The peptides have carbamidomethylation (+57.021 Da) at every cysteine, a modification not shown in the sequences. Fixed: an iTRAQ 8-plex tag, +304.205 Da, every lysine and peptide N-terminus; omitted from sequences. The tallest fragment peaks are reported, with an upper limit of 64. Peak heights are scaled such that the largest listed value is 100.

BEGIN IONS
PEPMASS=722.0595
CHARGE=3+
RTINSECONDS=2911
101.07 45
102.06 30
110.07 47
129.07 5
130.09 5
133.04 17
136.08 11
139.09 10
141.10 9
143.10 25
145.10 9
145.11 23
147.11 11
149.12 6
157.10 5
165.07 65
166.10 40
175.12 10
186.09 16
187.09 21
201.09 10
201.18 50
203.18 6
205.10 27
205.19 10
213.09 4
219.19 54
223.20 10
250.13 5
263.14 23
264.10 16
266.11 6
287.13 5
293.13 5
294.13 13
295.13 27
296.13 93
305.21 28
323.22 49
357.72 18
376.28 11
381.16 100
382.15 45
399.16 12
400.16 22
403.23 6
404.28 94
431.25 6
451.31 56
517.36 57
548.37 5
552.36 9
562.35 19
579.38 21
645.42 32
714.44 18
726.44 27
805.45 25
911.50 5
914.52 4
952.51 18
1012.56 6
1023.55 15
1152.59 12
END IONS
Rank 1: VIQCFAETGQFQK [very strong]
Chemical formula: C83[13C]14H154N24[15N]2O27S
Calculated mass: 2163.1608 Da
Share of listed intensity explained: 33%
Bonds covered: 10 of 12
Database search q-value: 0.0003
Order taken from the database: T8-Q10
Interpreted peaks: {"imm Q": 101.07, "imm C(cam)": 133.04, "internal TGQ": 287.13, "whole tag": 305.21, "a1": 376.28, "b1": 404.28, "y1": 451.31, "b2": 517.36, "y2-NH3": 562.35, "y2": 579.38, "b3": 645.42, "y3": 726.44, "b4": 805.45, "b5": 952.51, "y6": 1012.56, "b6": 1023.55, "b7": 1152.59}

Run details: Protease used: trypsin. Spectra from Q Exactive.